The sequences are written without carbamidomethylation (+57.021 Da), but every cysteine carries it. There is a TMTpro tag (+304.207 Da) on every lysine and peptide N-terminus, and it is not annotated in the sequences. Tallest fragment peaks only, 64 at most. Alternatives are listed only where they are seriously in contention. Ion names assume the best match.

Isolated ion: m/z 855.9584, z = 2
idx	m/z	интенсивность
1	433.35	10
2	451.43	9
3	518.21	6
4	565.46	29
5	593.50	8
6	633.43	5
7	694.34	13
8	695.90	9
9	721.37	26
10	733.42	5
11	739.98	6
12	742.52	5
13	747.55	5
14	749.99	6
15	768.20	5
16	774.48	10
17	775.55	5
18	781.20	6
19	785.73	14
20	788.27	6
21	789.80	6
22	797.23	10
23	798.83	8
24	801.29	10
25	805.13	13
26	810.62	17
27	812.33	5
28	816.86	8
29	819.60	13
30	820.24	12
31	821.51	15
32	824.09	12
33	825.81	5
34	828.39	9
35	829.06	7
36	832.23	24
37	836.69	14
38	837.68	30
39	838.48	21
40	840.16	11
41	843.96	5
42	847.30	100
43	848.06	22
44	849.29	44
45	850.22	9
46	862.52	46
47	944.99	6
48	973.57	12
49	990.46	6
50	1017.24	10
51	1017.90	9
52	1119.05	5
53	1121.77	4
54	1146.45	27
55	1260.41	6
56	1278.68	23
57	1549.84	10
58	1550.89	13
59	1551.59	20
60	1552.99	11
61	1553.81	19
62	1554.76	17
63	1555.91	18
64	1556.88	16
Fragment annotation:
ion	m/z
y1	451.43
y2	565.46
y3	694.34
y5	862.52
y6	990.46
y8	1278.68
b2	593.50
b3	721.37
b4	849.29
b7	1146.45
y4-H2O	747.55
y6-NH3	973.57
b1 or y1-H2O	433.35
p-H2O^2	847.30
b4 M+1	850.22
Leading candidate: QCQQPAENK (0.99)
Mods: only the fixed ones; Calculated monoisotopic mass: 1709.9016 Da; Mass error: +0.4 ppm; Share of listed intensity explained: 41%; Protein match: Adenylyl cyclase-associated protein 1 (CAP1, Q01518); Residues: 92-100; Cleavage: one end was not made by the enzyme

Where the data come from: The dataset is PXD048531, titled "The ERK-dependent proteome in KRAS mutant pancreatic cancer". This one is from Homo sapiens. The sample was digested using trypsin. Instrument: Orbitrap Fusion Lumos, CID. MS2 resolution: low (0.5 m/z tolerance).